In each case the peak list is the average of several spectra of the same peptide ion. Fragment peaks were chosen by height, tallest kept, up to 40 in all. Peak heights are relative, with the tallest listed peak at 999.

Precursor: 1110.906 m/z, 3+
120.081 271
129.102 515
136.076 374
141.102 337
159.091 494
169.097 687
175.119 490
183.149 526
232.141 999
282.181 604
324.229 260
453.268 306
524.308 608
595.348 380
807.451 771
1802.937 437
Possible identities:
  APILEALN(+0.98)DLGYEKPSPIQAEC(+57.02)IPHLLN(+0.98)GR: 0.90
Molecular formula: C148H236N38O47S
Calculated monoisotopic mass: 3329.6966 Da
Bonds covered: 8 of 29
Species: Escherichia coli
Residues whose order the peaks leave open: A1-P2, L4-E5, L7-K14, P15-I23, P24-N28
Interpreted peaks: 232.141 -> y2, 807.451 -> y7, 169.097 -> b2, 524.308 -> b5, 282.181 -> b3, 175.119 -> y1, 1802.937 -> y16, 595.348 -> b6, 136.076 -> immonium Y, 141.102 -> a2, 453.268 -> PILE internal, 324.229 -> PIL internal

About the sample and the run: Sample source (organism): Escherichia coli. Fragmentation technique: HCD.